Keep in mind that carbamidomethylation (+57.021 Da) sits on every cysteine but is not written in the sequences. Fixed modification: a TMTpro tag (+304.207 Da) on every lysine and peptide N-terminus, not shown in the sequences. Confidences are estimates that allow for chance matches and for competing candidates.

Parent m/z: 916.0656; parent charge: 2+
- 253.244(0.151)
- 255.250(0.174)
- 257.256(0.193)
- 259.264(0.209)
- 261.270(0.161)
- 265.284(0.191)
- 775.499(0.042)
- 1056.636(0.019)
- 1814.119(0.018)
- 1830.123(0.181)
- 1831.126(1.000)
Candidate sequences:
1. STMKPVQK - weak
Neutral mass: 1830.117 Da
Fragment matches: {"y4": 775.499, "b4": 1056.636, "precursor": 1831.126}

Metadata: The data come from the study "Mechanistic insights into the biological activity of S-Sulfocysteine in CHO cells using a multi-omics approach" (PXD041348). The sample originates from Cricetulus griseus. Sample conditions: run type: fraction series; strain: CHO-K1 GS; material: cells; extract: tryptic peptides, high pH reversed-phase fraction; fraction: fraction 4. Protein cleavage by trypsin. Acquisition instrument: timsTOF Pro.